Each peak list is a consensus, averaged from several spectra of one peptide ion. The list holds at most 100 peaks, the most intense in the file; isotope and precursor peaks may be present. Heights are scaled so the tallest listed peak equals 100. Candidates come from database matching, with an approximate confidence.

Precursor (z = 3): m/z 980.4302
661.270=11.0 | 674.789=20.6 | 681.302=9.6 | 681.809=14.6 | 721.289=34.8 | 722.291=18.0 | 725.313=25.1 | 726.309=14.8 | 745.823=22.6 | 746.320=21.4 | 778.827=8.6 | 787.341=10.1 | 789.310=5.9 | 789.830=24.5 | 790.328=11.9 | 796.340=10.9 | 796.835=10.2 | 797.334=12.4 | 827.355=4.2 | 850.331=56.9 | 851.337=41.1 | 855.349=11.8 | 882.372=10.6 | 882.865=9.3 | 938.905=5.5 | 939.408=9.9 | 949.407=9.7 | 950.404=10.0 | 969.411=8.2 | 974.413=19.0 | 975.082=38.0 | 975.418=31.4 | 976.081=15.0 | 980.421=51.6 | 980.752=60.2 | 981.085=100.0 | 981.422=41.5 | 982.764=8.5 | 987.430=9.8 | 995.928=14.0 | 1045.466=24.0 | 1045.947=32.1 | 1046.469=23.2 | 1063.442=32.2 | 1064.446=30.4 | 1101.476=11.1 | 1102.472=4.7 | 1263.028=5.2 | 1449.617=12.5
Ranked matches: {"STVEQDEKDSIEETN[Deamidated]GLNVESDDQEK": "90%"}
Elemental formula: C117H187N31O57; Theoretical neutral mass: 2938.2687 Da; Bonds covered: 9 of 25; Order not fixed by the main ion series: S1-E7, K8-E12, N15-G16, S21-K26
Fragment assignments: y6 at 721.289, y7 at 850.331, y8 at 949.407, y9 at 1063.442, y12^2 at 674.789, y13 at 1449.617, y13^2 at 725.313, y14^2 at 789.830, b7 at 789.310, b12^2 at 681.302, b13^2 at 745.823, b14^2 at 796.340, b16^2 at 882.372, b17^2 at 938.905, b18^2 at 995.928, b19^2 at 1045.466, b10-18 at 1101.476, b14-18^2 at 787.341, b18-17^2 at 987.430, p-18^3 at 974.413, p^3 at 980.421, b12^2 iso1 at 681.809, y6 iso1 at 722.291, b13^2 iso1 at 746.320, y14^2 iso1 at 790.328, b14^2 iso1 at 796.835, b14^2 iso2 at 797.334, y7 iso1 at 851.337, b16^2 iso1 at 882.865, b17^2 iso1 at 939.408, y8 iso1 at 950.404, p^3 iso1 at 980.752, p^3 iso2 at 981.085, p^3 iso3 at 981.422, y9 iso1 at 1064.446, b10-18 iso1 at 1102.472

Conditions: Material from Zea mays was analysed. The method of fragmentation was CID.